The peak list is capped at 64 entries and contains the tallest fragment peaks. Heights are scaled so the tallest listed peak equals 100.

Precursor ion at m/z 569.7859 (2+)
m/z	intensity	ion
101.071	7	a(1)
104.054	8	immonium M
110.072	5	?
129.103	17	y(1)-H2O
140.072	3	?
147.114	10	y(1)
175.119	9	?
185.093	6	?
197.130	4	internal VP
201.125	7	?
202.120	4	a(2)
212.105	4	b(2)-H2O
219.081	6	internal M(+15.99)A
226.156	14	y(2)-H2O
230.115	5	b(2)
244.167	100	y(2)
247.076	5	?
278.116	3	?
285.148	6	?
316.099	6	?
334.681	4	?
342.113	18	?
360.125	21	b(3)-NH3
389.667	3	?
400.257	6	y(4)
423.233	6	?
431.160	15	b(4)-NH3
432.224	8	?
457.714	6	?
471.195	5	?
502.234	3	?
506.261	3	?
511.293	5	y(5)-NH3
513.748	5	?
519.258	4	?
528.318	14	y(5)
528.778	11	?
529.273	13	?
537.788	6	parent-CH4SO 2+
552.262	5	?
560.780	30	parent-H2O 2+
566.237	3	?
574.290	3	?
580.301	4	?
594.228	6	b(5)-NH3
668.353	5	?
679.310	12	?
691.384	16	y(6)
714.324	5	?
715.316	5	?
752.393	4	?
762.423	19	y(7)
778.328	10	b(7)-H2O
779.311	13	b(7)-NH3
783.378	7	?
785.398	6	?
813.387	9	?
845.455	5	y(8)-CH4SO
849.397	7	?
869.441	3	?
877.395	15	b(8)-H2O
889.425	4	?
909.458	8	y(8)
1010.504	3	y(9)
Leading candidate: QTM(+15.99)AYQGVPK
ID confidence: firm
Other possibilities: -
Monoisotopic mass: 1137.5488 Da | Mass error: +7.4 ppm | Bonds covered: 8 of 9 | Protein: 4Fe-4S ferredoxin (C3Y92_19010, A0A4P6HQ19) | Location: 103-112 | Neutral mass: 1137.557 Da

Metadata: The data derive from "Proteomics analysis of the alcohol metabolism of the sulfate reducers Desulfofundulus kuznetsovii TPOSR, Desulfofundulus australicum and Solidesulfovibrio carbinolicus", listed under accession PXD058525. Sample details: material: cells; genotype: wild type; treatment: electron donor: ethanol; dose: 20 mM; medium: sulfate basal medium with cobalt and vitamin B12; time: mid-exponential phase. The digesting enzyme was trypsin. Spectra from Orbitrap Exploris 480, fragmentation method HCD.